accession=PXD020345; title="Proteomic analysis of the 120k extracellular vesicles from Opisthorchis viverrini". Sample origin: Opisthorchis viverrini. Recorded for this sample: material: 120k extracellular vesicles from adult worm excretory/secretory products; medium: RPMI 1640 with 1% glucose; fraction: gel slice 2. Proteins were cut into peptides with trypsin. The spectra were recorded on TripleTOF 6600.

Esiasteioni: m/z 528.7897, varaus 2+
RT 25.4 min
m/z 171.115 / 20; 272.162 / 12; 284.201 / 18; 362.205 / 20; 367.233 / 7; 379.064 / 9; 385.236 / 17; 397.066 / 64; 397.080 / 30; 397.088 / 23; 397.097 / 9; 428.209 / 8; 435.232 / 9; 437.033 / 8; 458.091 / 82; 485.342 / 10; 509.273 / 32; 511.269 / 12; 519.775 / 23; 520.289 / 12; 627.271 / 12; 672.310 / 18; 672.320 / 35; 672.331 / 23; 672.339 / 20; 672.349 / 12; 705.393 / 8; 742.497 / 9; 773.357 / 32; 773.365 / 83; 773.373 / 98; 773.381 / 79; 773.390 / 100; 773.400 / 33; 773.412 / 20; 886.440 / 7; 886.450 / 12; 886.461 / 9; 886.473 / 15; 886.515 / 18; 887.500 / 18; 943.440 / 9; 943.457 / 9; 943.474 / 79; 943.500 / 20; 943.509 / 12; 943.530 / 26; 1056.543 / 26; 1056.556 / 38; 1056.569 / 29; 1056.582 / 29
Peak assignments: {"362.205": "y3 +NTK", "509.273": "y4 +F", "672.339": "y5 +Y", "773.381": "y6 +T", "886.473": "y7 +I", "943.500": "y8 +G", "171.115": "b2 +LG", "284.201": "b3 +I", "435.232": "y7-NH3²⁺", "367.233": "b4-H2O", "519.775": "precursor-H2O²⁺", "520.289": "precursor-NH3²⁺", "1056.582": "precursor"}
Peptide matches:
- LGITYFNTK - very strong, 99%
Calculated mass: 1055.5651 Da | Bonds covered: 6 of 8 | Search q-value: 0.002 | Protein match: Lysosome-associated membrane glycoprotein 5 (X801_09541, A0A1S8WJP4) | Residues: 82-90 | Protein's organism: Opisthorchis viverrini